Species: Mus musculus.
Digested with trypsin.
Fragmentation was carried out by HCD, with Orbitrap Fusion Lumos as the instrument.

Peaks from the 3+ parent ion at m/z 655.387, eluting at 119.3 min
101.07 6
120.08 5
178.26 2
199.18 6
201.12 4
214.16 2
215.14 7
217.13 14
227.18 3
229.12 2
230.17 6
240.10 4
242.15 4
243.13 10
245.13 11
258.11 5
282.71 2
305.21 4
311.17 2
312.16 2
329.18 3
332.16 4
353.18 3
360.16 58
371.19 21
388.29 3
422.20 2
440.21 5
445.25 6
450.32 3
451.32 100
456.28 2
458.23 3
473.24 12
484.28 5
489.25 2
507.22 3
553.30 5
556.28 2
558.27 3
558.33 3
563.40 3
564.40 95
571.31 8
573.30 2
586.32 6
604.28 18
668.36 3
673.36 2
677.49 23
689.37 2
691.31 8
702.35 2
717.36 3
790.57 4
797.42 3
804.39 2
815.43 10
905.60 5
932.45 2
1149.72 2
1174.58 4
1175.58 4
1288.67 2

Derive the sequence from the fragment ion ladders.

Precursor m/z 655.387 at 3+ works out to 1963.139 Da neutral mass.

With water plus a proton (19.018) as the starting point, the y ladder from the C-terminus reads:
y1 451.32: +432.30 = K(+304.21)
y2 564.40: +113.08 = L/I
y3 677.49: +113.09 = L/I
y4 790.57: +113.08 = L/I
y5 905.60: +115.03 = D
y7 1149.72: +244.12 = a gap that may be F + P, or L/I + M (this step gives no order)
Step from the final y ion to the whole peptide (MH+): 814.43 = an unread stretch

b-ion ladder, read starting at the N-terminus, from a single proton (1.007):
b2 243.13: +242.12 = a gap that may be E + L/I (this step gives no order)
b3 371.19: +128.06 = Q
b4 484.28: +113.09 = L/I
b5 571.31: +87.03 = S
b6 668.36: +97.05 = P
b7 815.43: +147.07 = F
b 1174.58: +359.15 = an unread stretch

So far the sequence reads [242.12 Da]QLSPF[244.12 Da]DLLLK(tmtpro), with masses in place of the unread parts. I and L are not distinguished.

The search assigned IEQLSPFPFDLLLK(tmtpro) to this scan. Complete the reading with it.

- IE: calculated 242.127, observed 242.12
- PF: calculated 244.121, observed 244.12
Whole peptide: calculated 1963.135 Da, measured 1963.139.

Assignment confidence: 99%
Fragment matches:
y1: 451.32
y2: 564.40
y2++: 282.71
y3: 677.49
y4: 790.57
y5: 905.60
y7: 1149.72
b2: 243.13
b3: 371.19
b4: 484.28
b5: 571.31
b6: 668.36
b7: 815.43
b10: 1174.58
b3-H2O: 353.18
b5-H2O: 553.30
b7-H2O: 797.42
a2: 215.14
a4: 456.28
LL-CO internal: 199.18
LS internal: 201.12
QL-CO internal: 214.16
PF-CO internal: 217.13
LL internal: 227.18
DL internal: 229.12
EQ-H2O internal: 240.10
QL internal: 242.15
PF internal: 245.13
EQ internal: 258.11
QLS-H2O internal: 311.17
QLS internal: 329.18
SPF internal: 332.16
PFD internal: 360.16
LSPF internal: 445.25
EQLS internal: 458.23
PFDL internal: 473.24
PFPF internal: 489.25
FPFD internal: 507.22
PFDLL internal: 586.32
PFPFD internal: 604.28
PFPFDL internal: 717.36
immonium Q: 101.07
immonium F: 120.08
whole tag: 305.21
b10 13C: 1175.58